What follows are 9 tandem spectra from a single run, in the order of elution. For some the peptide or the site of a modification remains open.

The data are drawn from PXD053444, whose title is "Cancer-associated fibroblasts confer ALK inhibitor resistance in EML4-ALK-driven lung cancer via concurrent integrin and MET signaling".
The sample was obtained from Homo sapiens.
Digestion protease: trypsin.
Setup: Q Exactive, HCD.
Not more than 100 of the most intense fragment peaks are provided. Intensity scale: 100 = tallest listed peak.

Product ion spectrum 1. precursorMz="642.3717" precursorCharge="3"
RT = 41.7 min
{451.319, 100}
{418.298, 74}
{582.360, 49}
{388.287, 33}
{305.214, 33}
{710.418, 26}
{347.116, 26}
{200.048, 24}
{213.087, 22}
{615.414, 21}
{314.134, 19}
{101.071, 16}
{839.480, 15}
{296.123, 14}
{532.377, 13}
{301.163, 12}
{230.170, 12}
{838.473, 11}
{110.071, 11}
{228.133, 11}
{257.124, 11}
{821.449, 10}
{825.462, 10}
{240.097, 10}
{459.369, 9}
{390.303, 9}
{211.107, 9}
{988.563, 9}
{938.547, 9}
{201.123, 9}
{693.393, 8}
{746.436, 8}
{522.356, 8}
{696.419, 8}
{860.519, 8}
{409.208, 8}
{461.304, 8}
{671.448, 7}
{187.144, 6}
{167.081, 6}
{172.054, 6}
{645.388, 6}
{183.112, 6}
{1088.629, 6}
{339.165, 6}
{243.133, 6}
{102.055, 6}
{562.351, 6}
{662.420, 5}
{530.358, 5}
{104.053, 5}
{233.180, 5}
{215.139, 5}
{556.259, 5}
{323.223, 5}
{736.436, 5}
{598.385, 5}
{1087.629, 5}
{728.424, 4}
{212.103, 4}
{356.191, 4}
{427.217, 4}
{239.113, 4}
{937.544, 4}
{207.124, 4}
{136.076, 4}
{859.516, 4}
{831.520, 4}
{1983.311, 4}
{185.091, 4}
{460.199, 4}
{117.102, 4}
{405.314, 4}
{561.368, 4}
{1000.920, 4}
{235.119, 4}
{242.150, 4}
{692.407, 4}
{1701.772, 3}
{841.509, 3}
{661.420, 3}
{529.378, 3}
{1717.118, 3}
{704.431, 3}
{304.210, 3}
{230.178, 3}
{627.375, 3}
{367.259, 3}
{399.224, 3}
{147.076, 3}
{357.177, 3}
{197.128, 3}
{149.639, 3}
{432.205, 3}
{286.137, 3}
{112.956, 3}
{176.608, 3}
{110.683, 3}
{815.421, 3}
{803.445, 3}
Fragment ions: 101.071 is imm. Q, 102.055 is imm. E, 104.053 is imm. M, 296.123 is internal PDT-H2O, 305.214 is intact tag, 314.134 is internal PDT, 339.165 is internal EVQ-H2O, 356.191 is internal VQQ, 357.177 is internal EVQ, 405.314 is a_1, 427.217 is internal PDTI, 451.319 is y_1, 530.358 is b_2, 556.259 is internal PDTIE, 582.360 is y_2, 627.375 is b_3-H2O, 645.388 is b_3, 692.407 is y_3-H2O, 693.393 is y_3-NH3, 710.418 is y_3, 728.424 is b_4-H2O, 746.436 is b_4, 821.449 is y_4-NH3, 831.520 is a_5, 838.473 is y_4, 841.509 is b_5-H2O, 859.516 is b_5, 937.544 is y_5, 988.563 is b_6, 1087.629 is b_7
Candidate peptides:
  K[+304.2071]PDTIEVQQMK[+304.2071] (0.98)

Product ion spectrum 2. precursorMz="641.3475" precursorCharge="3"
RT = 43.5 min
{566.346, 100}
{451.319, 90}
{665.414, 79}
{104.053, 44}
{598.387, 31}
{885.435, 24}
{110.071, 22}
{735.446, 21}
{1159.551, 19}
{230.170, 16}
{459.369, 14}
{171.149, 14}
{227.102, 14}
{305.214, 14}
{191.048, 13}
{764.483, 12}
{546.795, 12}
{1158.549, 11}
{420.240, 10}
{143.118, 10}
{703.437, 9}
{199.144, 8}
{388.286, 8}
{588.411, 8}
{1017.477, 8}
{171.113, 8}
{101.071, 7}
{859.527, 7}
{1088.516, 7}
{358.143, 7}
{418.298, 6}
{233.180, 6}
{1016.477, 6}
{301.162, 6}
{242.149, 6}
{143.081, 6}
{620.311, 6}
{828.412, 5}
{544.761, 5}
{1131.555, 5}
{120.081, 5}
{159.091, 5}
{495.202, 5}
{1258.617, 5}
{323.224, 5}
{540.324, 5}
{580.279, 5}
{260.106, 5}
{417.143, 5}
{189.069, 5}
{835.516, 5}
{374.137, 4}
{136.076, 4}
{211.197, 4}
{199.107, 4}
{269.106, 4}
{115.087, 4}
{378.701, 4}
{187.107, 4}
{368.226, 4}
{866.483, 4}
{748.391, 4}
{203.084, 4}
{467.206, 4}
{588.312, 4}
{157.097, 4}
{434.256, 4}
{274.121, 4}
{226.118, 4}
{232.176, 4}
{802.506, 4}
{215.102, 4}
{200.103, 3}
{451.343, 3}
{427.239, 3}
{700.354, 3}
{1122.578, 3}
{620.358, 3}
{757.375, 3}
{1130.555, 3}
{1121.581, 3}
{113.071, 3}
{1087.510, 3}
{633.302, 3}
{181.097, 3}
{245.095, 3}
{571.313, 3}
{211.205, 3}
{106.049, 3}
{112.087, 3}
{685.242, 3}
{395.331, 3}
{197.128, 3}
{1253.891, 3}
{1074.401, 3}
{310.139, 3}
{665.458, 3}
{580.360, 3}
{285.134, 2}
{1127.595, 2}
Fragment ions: 101.071 is imm. Q, 104.053 is imm. M, 112.087 is imm. R-NH3, 115.087 is internal AA-CO, 143.081 is internal AA, 143.118 is internal AV-CO, 171.113 is internal AV, 171.149 is internal VV-CO, 187.107 is internal VD-CO, 189.069 is internal GM, 199.144 is internal VV, 200.103 is internal AQ, 203.084 is internal MA, 215.102 is internal VD, 242.149 is internal QL, 260.106 is internal AGM, 274.121 is internal LC[+57.0215], 305.214 is intact tag, 427.239 is b_4, 451.319 is y_1, 540.324 is b_5, 566.346 is y_2, 620.311 is b_13-H2O 2+, 665.414 is y_3, 700.354 is b_6, 748.391 is y_12 2+, 757.375 is b_7, 764.483 is y_4, 828.412 is b_8, 835.516 is y_5, 885.435 is b_9, 1016.477 is b_10, 1017.477 is b_10 isotope, 1087.510 is b_11, 1130.555 is a_12, 1158.549 is b_12
Candidate peptides:
  RAAQLC[+57.0215]GAGMAAVVDK[+304.2071] (0.99)

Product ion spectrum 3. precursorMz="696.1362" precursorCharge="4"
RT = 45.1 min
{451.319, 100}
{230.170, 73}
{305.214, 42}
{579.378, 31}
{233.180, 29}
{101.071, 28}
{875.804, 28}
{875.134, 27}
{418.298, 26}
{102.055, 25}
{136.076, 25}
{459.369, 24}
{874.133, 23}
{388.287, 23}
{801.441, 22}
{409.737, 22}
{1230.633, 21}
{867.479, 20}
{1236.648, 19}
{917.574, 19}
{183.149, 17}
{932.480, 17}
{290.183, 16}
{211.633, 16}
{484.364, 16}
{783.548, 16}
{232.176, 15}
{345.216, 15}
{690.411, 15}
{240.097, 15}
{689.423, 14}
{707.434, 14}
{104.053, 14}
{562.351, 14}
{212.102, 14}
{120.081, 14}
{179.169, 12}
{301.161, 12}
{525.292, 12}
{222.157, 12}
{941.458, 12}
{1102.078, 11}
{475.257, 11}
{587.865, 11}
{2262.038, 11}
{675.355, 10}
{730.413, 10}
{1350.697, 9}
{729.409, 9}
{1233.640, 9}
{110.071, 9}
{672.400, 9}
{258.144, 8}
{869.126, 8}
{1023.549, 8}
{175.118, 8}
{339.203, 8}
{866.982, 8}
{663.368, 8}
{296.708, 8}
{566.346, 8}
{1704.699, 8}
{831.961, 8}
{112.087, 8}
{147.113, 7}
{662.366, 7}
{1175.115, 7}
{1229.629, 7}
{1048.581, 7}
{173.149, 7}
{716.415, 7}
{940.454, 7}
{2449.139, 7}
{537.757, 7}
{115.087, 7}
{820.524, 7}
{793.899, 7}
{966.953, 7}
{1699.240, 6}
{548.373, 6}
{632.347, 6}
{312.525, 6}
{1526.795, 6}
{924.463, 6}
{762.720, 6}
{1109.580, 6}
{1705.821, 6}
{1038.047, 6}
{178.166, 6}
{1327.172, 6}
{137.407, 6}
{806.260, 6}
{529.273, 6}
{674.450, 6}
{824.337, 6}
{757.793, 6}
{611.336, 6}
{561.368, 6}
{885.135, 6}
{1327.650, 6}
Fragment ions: 101.071 is imm. Q, 102.055 is imm. E, 104.053 is imm. M, 112.087 is imm. R-NH3, 305.214 is intact tag, 339.203 is internal PLQ, 345.216 is b_3 2+, 409.737 is b_4 2+, 418.298 is b_1, 451.319 is y_1, 475.257 is b_5 2+, 561.368 is y_2-H2O, 562.351 is y_2-NH3, 579.378 is y_2, 587.865 is y_7 2+, 672.400 is b_3-NH3, 675.355 is b_9 2+, 689.423 is b_3, 690.411 is y_3-NH3, 707.434 is y_3, 716.415 is y_9 2+, 801.441 is b_4-NH3, 820.524 is y_4, 866.982 is y_12 2+, 867.479 is y_12 2+ isotope, 917.574 is y_5, 932.480 is b_13 2+, 1038.047 is y_15-NH3 2+, 1048.581 is b_6
Candidate peptides:
  [+304.2071]-IRDEMVATEQERTPLQQK[+304.2071] with an M+1 precursor (0.99)

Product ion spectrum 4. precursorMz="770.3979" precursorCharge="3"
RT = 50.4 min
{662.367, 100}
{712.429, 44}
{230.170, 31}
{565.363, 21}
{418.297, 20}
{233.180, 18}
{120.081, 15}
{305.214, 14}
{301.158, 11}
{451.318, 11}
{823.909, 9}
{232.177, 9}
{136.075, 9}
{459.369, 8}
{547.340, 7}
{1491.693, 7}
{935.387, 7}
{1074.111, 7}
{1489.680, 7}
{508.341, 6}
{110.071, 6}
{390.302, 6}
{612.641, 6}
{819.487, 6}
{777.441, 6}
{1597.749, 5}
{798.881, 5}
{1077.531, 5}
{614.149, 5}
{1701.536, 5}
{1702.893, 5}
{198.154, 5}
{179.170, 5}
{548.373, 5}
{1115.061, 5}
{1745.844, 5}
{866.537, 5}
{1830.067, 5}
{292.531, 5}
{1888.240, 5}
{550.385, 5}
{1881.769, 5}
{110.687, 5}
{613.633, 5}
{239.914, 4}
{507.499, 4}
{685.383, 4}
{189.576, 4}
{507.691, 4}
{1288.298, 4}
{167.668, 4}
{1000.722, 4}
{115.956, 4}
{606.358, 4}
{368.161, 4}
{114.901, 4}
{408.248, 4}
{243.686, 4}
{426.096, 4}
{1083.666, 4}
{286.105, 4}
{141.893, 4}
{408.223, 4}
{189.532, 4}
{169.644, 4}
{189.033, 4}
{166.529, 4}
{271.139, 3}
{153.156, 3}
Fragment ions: 120.081 is imm. F, 305.214 is intact tag, 390.302 is a_1, 418.297 is b_1, 451.318 is y_1, 508.341 is y_2, 547.340 is b_2, 565.363 is y_3, 662.367 is b_3, 712.429 is y_4, 798.881 is b_11 2+, 823.909 is y_12 2+
Candidate peptides:
  [+304.2071]-IEDLRSEC[+57.0215]SSDFGGK[+304.2071] with an M+1 precursor (0.99)

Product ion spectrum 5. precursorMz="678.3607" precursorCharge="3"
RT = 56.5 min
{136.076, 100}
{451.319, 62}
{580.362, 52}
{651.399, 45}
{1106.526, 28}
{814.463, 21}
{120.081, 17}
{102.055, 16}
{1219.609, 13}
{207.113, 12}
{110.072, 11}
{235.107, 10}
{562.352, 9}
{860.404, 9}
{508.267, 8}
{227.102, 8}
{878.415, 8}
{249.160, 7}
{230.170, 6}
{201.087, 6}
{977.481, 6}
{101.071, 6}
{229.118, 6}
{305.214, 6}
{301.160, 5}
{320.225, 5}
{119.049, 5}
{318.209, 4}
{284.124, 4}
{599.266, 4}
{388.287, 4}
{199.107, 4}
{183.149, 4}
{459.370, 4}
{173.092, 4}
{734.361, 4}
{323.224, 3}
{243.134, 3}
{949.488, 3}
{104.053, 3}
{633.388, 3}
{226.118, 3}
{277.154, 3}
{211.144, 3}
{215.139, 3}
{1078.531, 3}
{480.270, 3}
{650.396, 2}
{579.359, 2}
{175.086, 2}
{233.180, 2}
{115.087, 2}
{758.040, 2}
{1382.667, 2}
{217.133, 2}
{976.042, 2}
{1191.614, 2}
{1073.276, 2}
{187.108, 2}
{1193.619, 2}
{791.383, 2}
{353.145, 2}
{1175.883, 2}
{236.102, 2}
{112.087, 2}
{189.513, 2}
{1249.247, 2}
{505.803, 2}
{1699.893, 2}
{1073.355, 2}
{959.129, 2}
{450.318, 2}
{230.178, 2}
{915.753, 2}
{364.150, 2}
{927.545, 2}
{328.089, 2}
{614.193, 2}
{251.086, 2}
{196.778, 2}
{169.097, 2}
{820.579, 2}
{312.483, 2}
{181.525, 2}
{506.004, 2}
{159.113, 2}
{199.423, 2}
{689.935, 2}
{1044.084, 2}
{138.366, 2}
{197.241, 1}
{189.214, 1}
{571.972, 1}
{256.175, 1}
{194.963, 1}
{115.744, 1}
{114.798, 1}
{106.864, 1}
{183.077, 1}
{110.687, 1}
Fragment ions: 102.055 is imm. E, 112.087 is imm. R-NH3, 120.081 is imm. F, 136.076 is imm. Y, 159.113 is internal SV-CO, 169.097 is internal SV-H2O, 173.092 is internal AE-CO, 183.077 is internal AE-H2O, 187.108 is internal SV, 199.107 is internal PE-CO, 201.087 is internal AE, 207.113 is internal YA-CO, 215.139 is internal EL-CO, 227.102 is internal PE, 229.118 is internal VE, 235.107 is internal YA, 243.134 is internal EL, 249.160 is internal LY-CO, 277.154 is internal LY, 284.124 is internal PEG, 305.214 is intact tag, 364.150 is internal YAE, 451.319 is y_1, 480.270 is a_4, 508.267 is b_4, 562.352 is y_2-H2O, 580.362 is y_2, 599.266 is internal PEGSVE, 633.388 is y_3-H2O, 651.399 is y_3, 734.361 is b_6, 791.383 is b_7, 814.463 is y_4, 860.404 is b_8-H2O, 878.415 is b_8, 927.545 is y_5, 949.488 is a_9, 977.481 is b_9, 1078.531 is a_10, 1106.526 is b_10, 1191.614 is a_11, 1219.609 is b_11, 1382.667 is b_12
Candidate peptides:
  RFGFPEGSVELYAEK[+304.2071] (0.99)

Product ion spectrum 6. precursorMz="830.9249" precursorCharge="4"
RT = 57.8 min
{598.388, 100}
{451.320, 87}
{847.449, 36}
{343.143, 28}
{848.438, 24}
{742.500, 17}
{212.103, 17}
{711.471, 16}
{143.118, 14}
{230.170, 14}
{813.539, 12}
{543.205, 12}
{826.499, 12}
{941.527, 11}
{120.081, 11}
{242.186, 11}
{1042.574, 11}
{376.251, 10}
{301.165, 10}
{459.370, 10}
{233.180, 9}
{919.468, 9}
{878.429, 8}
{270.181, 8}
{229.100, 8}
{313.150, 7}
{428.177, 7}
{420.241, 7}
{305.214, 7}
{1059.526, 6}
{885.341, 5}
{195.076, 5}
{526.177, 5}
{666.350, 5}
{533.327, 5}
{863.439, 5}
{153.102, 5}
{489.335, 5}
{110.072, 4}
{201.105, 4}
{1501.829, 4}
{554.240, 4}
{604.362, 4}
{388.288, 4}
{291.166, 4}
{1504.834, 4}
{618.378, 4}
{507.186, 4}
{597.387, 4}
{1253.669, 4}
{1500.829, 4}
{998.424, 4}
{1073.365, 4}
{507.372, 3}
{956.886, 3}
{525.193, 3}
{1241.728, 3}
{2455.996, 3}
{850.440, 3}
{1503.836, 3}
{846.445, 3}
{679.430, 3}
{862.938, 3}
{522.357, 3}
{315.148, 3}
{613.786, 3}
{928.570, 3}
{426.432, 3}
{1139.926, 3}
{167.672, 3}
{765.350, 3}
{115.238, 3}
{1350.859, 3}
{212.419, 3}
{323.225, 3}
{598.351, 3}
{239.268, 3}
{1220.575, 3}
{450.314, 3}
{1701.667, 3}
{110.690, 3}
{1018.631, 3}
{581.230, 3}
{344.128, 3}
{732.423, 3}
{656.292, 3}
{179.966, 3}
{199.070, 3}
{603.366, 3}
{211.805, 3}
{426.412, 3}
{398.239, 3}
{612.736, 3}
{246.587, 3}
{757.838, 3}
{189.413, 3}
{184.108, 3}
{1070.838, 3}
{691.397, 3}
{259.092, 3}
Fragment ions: 110.072 is imm. H, 120.081 is imm. F, 184.108 is internal NP-CO, 201.105 is internal PM-CO, 212.103 is internal NP, 229.100 is internal PM, 305.214 is intact tag, 313.150 is internal PNT, 343.143 is internal PMN, 376.251 is b_1, 428.177 is internal PNTD, 451.320 is y_1, 489.335 is b_2, 543.205 is internal PNTDD, 554.240 is internal PMNPN, 598.388 is y_2, 618.378 is b_3, 656.292 is internal PNTDDL, 711.471 is y_3, 732.423 is b_4, 765.350 is internal PDC[+57.0215]RHV, 826.499 is y_4, 847.449 is b_5, 862.938 is b_12 2+, 863.439 is b_12 2+ isotope, 941.527 is y_5, 1042.574 is y_6, 1059.526 is b_7, 1253.669 is y_8
Candidate peptides:
  [+304.2071]-ALENDPDC[+57.0215]RHVIPMNPNTDDLFK[+304.2071] with an M+1 precursor (0.98)

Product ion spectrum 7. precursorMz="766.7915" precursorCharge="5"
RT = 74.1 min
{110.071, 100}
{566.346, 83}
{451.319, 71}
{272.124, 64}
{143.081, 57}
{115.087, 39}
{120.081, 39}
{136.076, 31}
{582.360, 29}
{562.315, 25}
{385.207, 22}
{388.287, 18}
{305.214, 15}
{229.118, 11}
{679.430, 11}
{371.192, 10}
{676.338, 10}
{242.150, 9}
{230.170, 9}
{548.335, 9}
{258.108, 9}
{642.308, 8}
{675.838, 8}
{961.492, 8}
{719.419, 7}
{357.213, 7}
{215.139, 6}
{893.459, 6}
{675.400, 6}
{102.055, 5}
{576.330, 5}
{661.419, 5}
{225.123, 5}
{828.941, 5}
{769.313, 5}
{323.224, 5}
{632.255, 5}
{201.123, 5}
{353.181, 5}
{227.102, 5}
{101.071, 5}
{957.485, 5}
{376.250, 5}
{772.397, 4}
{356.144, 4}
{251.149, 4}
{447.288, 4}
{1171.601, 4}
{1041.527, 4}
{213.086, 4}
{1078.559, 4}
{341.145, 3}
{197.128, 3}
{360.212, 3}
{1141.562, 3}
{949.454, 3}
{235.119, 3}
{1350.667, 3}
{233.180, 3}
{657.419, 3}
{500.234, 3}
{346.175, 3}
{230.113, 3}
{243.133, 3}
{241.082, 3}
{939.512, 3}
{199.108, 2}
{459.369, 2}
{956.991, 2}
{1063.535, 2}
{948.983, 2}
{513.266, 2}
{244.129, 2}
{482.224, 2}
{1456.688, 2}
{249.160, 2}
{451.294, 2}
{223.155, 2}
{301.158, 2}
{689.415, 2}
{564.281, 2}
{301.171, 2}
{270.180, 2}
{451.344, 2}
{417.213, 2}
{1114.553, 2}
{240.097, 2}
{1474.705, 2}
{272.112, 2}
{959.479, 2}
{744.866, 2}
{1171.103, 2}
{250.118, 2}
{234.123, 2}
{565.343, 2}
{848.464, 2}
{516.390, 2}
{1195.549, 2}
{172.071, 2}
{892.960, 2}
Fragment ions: 102.055 is imm. E, 110.071 is imm. H, 120.081 is imm. F, 305.214 is intact tag, 356.144 is internal PEE, 360.212 is y_3 2+, 376.250 is b_1, 447.288 is b_2, 451.319 is y_1, 562.315 is b_3, 582.360 is y_2, 632.255 is internal PEEFE, 675.400 is b_4, 675.838 is y_8 2+, 676.338 is y_8 2+ isotope, 719.419 is y_3, 769.313 is internal PEEFEH, 848.464 is y_4, 961.492 is b_7, 1114.553 is b_18 2+, 1171.103 is b_19 2+, 1171.601 is b_19 2+ isotope, 1350.667 is y_8
Candidate peptides:
  [+304.2071]-AADLNGDLTATREEFTAFLHPEEFEHMK[+304.2071] with an M+2 precursor (0.90)

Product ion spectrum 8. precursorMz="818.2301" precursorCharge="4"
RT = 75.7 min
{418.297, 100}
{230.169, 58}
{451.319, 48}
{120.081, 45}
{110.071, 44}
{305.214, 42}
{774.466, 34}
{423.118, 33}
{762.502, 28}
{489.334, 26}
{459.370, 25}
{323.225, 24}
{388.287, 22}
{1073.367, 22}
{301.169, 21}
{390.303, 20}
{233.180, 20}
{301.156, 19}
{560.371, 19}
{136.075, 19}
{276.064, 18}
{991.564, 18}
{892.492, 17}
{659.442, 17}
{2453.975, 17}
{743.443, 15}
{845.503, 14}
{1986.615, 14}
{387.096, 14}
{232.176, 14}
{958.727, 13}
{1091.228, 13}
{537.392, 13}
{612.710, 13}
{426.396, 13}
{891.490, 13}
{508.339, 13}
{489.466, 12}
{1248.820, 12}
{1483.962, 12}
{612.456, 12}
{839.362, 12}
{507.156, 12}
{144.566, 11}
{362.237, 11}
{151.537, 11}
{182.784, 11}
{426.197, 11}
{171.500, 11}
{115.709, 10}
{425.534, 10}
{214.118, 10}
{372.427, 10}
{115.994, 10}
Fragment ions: 120.081 is imm. F, 136.075 is imm. Y, 305.214 is intact tag, 390.303 is a_1, 418.297 is b_1, 451.319 is y_1, 489.334 is b_2, 560.371 is b_3, 659.442 is b_4, 762.502 is y_4, 774.466 is b_5, 845.503 is b_6
Candidate peptides:
  [+304.2071]-LAAVDATVNQVLASRYGIRGFPTIK[+304.2071] with an M+1 precursor (0.80)
  [+304.2071]-LAAVDATVN[+0.9840]QVLASRYGIRGFPTIK[+304.2071] (0.05)
The extra dalton could be deamidation or an isotope peak.

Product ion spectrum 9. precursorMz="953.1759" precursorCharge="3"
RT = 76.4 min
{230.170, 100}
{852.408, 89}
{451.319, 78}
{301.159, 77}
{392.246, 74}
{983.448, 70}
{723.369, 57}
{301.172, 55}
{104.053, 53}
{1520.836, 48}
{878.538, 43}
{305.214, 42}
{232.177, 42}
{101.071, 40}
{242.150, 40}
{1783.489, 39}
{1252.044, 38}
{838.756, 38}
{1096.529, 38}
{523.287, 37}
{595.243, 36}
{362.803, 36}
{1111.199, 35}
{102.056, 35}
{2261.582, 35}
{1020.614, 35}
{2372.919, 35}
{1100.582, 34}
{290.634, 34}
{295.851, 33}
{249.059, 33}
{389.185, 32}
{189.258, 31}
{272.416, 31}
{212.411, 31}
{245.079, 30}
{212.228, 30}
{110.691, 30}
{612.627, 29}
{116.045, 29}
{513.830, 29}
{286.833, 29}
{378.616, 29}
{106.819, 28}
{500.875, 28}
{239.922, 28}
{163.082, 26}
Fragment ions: 101.071 is imm. Q, 102.056 is imm. E, 104.053 is imm. M, 305.214 is intact tag, 392.246 is b_1, 451.319 is y_1, 523.287 is b_2, 723.369 is b_4, 852.408 is b_5, 878.538 is y_5, 983.448 is b_6, 1020.614 is y_7, 1096.529 is b_7
Candidate peptides:
  [+304.2071]-SMEAEMIQLQEELAAAERAK[+304.2071] with an M+1 precursor (0.90)